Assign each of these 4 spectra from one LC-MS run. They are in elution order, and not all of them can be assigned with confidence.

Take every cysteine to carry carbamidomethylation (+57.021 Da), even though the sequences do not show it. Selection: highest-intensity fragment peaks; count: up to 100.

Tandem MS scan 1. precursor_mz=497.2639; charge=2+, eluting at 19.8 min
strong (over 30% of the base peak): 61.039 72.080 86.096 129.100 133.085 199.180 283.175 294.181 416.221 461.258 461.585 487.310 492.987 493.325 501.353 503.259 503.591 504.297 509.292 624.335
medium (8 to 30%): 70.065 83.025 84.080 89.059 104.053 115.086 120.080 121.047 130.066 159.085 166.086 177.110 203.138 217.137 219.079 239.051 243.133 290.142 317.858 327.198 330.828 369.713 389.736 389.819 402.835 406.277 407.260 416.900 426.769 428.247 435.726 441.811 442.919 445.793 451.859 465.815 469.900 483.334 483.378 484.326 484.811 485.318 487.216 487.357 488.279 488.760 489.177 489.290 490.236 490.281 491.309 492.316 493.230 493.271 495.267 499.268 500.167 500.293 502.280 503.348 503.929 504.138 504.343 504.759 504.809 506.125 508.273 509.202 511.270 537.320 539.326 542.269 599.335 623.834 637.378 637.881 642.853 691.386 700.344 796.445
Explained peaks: none
Candidates: not identified

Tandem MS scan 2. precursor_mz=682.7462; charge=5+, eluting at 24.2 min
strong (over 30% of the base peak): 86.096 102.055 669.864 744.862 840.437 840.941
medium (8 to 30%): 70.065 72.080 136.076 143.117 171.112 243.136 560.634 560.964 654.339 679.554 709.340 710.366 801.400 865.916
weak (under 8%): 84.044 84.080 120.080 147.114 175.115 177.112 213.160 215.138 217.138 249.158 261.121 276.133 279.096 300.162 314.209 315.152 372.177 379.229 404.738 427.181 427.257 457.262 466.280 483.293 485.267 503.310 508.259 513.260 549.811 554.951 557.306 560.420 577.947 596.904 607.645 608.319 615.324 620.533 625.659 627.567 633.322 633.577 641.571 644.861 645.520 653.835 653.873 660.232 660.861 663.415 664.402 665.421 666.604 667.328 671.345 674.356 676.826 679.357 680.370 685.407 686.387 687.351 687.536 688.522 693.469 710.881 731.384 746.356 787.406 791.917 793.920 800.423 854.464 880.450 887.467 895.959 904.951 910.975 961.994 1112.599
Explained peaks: 147.114 = y1+ +K | 508.259 = y4+ +HHS | 880.450 = y7+ +MQL | 653.835 = y11++ | 710.366 = y12++ +I | 791.917 = y13++ +Y | 840.437 = y14++ +P | 560.634 = y14+++ | 904.951 = y15++ +E | 466.280 = b4+ | 709.340 = b12++ | 744.862 = b13++ +A | 801.400 = b14++ +L | 865.916 = b15++ +E | 731.384 = y6-H2O+ | 895.959 = y15-H2O++ | 70.065 = imm(P) | 84.044 = imm(E-H2O) | 84.080 = imm(K-NH3) | 86.096 = imm(L/I) | 102.055 = imm(E) | 136.076 = imm(Y) | 560.964 = y14+++ isotope | 840.941 = y14++ isotope
Candidates: {"KHSLPDLQYDYGALEPYINAQIMQLHHSK": 0.90}

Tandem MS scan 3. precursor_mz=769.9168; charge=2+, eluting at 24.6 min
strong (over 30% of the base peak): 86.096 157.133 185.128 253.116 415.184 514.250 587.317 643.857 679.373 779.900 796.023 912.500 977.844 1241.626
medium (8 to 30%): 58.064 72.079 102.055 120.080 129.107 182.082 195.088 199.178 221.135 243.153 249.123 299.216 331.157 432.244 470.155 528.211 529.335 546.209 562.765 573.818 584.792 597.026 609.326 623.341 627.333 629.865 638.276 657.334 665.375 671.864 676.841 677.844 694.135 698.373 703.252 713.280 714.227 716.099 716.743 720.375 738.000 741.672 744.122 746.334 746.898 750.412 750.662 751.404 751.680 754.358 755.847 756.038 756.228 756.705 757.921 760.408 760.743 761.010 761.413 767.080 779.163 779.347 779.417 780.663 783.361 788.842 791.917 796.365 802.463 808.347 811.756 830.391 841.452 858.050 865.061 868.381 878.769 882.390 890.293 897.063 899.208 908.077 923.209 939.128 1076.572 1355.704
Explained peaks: 182.082 = y1+ +Y | 253.116 = y2+ +A | 657.334 = y6+ | 841.452 = y8+ +AL | 912.500 = y9+ +A | 1241.626 = y12+ +DDV | 677.844 = y13++ +L | 185.128 = b2+ +LA | 627.333 = b6+ | 698.373 = b7+ +A | 1076.572 = b11+ | 587.317 = b12++ +P | 643.857 = b13++ +I | 679.373 = b14++ +A | 609.326 = b6-H2O+ | 751.404 = b8-H2O+ | 157.133 = a2+ | 761.413 = prec-NH3++ | 415.184 = internal ALDD | 72.079 = imm(V) | 86.096 = imm(L/I)
Candidates: {"LALDDVAALHGPIAY": 0.99}

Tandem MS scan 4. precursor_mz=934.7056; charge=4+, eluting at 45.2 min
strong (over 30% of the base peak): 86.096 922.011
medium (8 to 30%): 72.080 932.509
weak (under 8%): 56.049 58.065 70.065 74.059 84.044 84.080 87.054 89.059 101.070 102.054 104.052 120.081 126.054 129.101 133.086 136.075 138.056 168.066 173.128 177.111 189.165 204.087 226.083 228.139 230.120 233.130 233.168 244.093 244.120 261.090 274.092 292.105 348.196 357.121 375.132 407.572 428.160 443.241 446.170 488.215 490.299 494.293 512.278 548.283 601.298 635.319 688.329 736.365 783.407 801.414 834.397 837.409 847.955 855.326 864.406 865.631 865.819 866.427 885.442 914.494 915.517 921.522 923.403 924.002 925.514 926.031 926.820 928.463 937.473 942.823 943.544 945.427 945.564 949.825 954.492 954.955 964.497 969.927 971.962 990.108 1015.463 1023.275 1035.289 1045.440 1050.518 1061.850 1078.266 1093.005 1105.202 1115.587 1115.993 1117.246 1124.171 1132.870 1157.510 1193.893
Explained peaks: 548.283 = y4+ | 635.319 = y5+ +S | 736.365 = y6+ +T | 837.409 = y7+ +T | 1050.518 = y9+ +NV | 244.093 = b2+ +EN | 375.132 = b3+ +M | 446.170 = b4+ +A | 969.927 = b16++ | 226.083 = b2-H2O+ | 357.121 = b3-H2O+ | 428.160 = b4-H2O+ | 102.054 = a1+ | 70.065 = imm(P) | 72.080 = imm(V) | 74.059 = imm(T) | 84.044 = imm(E-H2O) | 86.096 = imm(L/I) | 87.054 = imm(N) | 104.052 = imm(M) | 120.081 = imm(F) | 136.075 = imm(Y)
Candidates: {"ENMAYTVECLRDDIDILMEFLLNVTTSPEFR at M+1": 0.90}

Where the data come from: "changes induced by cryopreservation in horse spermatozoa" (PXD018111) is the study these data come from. The biological source of the sample is Equus caballus. The study examines how cryopreservation changes the proteome of stallion spermatozoa. It uses a split-sample design: each ejaculate was divided into a fresh aliquot and a frozen-thawed aliquot. Samples were pooled per stallion before LC-MS/MS proteomics. Conditions of this sample: material: spermatozoa; method: UHPLC-Q-TOF MS/MS, positive mode. Enzymatic digestion was performed using trypsin. Fragmentation mode: CID.